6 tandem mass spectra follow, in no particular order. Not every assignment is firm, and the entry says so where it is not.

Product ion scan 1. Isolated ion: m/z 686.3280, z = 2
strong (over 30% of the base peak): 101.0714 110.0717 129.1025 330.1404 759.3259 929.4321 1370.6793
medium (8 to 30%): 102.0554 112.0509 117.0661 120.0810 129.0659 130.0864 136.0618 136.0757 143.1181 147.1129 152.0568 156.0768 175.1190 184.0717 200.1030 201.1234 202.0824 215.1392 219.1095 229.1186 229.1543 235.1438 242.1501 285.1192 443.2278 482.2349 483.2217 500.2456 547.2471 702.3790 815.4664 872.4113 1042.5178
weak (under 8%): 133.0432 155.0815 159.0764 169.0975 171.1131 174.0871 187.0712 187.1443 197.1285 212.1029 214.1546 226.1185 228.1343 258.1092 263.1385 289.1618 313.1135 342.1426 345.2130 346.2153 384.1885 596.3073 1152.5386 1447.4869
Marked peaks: 175.1190 (y1 +R) | 289.1618 (y2 +N) | 547.2471 (y4 +EE) | 759.3259 (y6 +PD) | 872.4113 (y7 +L) | 929.4321 (y8 +G) | 1042.5178 (y9 +L) | 202.0824 (b2 +[Carbamidomethyl]-SG) | 330.1404 (b3 +Q) | 443.2278 (b4 +L) | 500.2456 (b5 +G) | 184.0717 (b2-H2O) | 313.1135 (b3-NH3) | 482.2349 (b5-H2O) | 483.2217 (b5-NH3) | 596.3073 (b6-NH3) | 117.0661 (a1) | 174.0871 (a2) | 101.0714 (imm(Q)) | 102.0554 (imm(E))
Peptide: [Carbamidomethyl]-SGQLGLPDEENR (prob. 70%)

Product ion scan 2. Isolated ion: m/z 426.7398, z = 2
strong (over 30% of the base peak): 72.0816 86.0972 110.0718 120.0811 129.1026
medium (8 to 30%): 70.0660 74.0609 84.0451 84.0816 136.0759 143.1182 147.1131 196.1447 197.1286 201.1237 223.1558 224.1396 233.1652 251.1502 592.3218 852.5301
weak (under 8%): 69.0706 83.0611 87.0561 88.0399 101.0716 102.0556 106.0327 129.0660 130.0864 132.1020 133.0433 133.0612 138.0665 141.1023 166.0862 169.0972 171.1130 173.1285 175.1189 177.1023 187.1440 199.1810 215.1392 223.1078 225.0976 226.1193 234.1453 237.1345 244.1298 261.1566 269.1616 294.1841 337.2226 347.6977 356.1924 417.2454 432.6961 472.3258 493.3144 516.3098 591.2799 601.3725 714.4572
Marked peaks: no ion series assigned
Peptide: not identified

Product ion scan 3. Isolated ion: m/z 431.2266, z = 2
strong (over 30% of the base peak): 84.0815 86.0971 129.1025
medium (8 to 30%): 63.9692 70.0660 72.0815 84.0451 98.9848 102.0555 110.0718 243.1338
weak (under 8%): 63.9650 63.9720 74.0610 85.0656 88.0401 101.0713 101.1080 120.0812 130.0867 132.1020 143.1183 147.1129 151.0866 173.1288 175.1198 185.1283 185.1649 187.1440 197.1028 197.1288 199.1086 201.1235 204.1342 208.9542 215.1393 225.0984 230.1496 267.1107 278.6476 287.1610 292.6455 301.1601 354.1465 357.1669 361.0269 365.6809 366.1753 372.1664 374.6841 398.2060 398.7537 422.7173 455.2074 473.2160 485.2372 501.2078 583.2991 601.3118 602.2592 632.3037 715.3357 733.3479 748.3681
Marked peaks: 132.1020 (y1 +L) | 398.2060 (y3 +HE) | 485.2372 (y4 +S) | 632.3037 (y5 +F) | 733.3479 (y6 +T) | 230.1496 (b2 +KT) | 601.3118 (b5 +FSH) | 301.1601 (b5++) | 365.6809 (b6++ +E) | 243.1338 (y2-H2O) | 715.3357 (y6-H2O) | 583.2991 (b5-H2O) | 292.6455 (b5-NH3++) | 357.1669 (b6-NH3++) | 101.1080 (a1) | 422.7173 (prec-NH3++) | 372.1664 (int(FSH)) | 473.2160 (int(TFSH)) | 501.2078 (int(FSHE)) | 74.0610 (imm(T)) | 84.0451 (imm(E-H2O)) | 84.0815 (imm(K-NH3)) | 86.0971 (imm(L/I)) | 102.0555 (imm(E)) | 110.0718 (imm(H)) | 120.0812 (imm(F))
Peptide: KTFSHEL (prob. 90%)
Chemical formula: C39H60N10O12; Precursor mass error: -0.7 ppm; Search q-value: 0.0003

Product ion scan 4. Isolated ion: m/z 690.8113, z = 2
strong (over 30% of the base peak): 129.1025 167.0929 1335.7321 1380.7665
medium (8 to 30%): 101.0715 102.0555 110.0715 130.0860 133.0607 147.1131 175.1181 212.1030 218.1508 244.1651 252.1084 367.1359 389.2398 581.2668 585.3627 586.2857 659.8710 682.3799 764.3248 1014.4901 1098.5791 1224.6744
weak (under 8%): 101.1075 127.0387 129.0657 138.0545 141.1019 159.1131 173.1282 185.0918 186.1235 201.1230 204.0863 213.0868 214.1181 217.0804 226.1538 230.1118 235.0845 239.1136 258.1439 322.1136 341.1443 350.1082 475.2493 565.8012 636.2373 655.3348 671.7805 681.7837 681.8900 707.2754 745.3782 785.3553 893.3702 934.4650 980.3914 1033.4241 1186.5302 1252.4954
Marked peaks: 147.1131 (y1 +K) | 218.1508 (y2 +A) | 475.2493 (y4 +QE) | 745.3782 (y7 +AAQ) | 1014.4901 (y10 +PGD) | 1186.5302 (y12 +GD) | 252.1084 (b2 +[Carbamidomethyl]-HG) | 367.1359 (b3 +D) | 636.2373 (b6 +PGD) | 707.2754 (b7 +A) | 129.1025 (y1-H2O) | 130.0860 (y1-NH3) | 201.1230 (y2-NH3) | 586.2857 (y5-NH3) | 167.0929 (a1) | 341.1443 (int(PGDA)) | 101.0715 (imm(Q)) | 101.1075 (imm(K)) | 102.0555 (imm(E)) | 110.0715 (imm(H))
Peptide: [Carbamidomethyl]-HGDPGDAAQQEAK (prob. 80%) or H[Carbamidomethyl]GDPGDAAQQEAK (prob. 5%)
These differ only in where the modification sits.

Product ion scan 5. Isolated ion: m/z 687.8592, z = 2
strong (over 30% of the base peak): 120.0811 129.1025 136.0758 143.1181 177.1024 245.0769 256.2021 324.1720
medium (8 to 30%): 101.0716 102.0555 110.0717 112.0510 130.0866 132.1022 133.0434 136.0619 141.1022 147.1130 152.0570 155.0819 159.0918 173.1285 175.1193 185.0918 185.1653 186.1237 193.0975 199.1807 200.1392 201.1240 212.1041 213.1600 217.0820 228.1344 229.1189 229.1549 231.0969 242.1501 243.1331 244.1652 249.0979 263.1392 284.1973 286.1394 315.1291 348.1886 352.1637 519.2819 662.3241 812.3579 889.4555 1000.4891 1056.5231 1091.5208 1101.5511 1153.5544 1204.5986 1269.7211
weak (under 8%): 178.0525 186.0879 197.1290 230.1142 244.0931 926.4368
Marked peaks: 147.1130 (y1 +K) | 519.2819 (y5) | 1091.5208 (y10) | 1204.5986 (y11 +L) | 284.1973 (b2 +[Carbamidomethyl]-IL) | 129.1025 (y1-H2O) | 130.0866 (y1-NH3) | 926.4368 (b8-NH3) | 143.1181 (a1) | 256.2021 (a2) | 286.1394 (int(LGD)) | 102.0555 (imm(E))
Peptide: [Carbamidomethyl]-ILEETNVSLGDK (prob. 40%)

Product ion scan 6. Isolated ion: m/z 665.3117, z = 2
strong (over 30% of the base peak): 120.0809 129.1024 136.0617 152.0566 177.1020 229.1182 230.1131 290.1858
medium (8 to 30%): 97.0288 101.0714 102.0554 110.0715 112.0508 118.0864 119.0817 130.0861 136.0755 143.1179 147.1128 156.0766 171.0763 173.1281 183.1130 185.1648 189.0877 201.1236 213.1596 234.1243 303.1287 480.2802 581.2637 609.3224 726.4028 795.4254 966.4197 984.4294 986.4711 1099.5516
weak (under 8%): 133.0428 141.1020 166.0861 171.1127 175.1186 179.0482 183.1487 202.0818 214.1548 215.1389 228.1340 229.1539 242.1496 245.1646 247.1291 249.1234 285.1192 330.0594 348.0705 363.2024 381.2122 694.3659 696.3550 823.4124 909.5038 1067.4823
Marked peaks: 118.0864 (y1 +V) | 247.1291 (y2 +E) | 726.4028 (y7) | 984.4294 (b10) | 229.1182 (y2-H2O) | 823.4124 (y8-H2O) | 966.4197 (b10-H2O) | 102.0554 (imm(E))
Peptide: ASNSEDPPSVVEV (prob. 80%)

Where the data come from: The origin of the sample is Mus musculus. Islets (~100 per mouse) lysed in RIPA, ethanol-precipitated, reduced/alkylated (TCEP/CAA), trypsin digested; nanoLC on 50 cm C18 column, 180 min gradient, Q Exactive Plus, top-10 data-dependent HCD, triplicate injections. Proteolysis was carried out with trypsin. Peaks come from MaxQuant's processed lists, in which most multiply charged fragments are given as 1+.